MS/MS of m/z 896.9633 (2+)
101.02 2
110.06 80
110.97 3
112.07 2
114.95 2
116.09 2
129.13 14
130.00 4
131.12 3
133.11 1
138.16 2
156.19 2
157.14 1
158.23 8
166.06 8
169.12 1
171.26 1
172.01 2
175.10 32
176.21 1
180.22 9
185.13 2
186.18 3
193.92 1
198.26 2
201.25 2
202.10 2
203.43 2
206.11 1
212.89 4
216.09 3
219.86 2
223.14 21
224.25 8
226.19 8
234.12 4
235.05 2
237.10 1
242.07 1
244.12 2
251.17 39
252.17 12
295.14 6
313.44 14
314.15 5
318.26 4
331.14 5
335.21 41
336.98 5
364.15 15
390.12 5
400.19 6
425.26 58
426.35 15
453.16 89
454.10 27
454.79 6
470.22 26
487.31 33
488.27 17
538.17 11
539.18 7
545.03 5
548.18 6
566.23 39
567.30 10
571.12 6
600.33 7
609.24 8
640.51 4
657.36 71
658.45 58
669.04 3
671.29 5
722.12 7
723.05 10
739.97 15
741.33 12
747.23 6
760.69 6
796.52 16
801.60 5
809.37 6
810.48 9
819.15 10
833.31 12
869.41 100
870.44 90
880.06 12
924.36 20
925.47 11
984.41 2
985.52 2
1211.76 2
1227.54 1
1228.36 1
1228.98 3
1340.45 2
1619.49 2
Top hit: SDLHIKDDPDGIPSKR
P(correct): 0.99
Next best: none
Modified residues: none; Precursor mass error: +0.3 ppm; Bond coverage: 9 of 15; Measured neutral mass: 1791.912 Da; Order not shown by the fragments: S1-H4, K6-D7, P9-D10, S14-K15
Identified fragments:
- H immonium, 110.06
- y1, 175.10
- b2-H2O, 185.13
- y3, 390.12
- a4, 425.26
- b4, 453.16
- b4 isotope, 454.10
- y4-NH3, 470.22
- y4, 487.31
- a5, 538.17
- b5-H2O, 548.18
- b5, 566.23
- b5 isotope, 567.30
- y5, 600.33
- y6, 657.36
- b7, 809.37
- y8, 869.41
- b8, 924.36
- b8 isotope, 925.47
- y9, 984.41

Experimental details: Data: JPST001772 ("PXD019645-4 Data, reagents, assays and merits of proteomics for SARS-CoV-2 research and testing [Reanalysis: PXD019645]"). Protein digestion was performed with trypsin. What were the spectra measured on? Orbitrap Fusion Lumos. Fragment masses are of low resolution, good to about 0.5 m/z.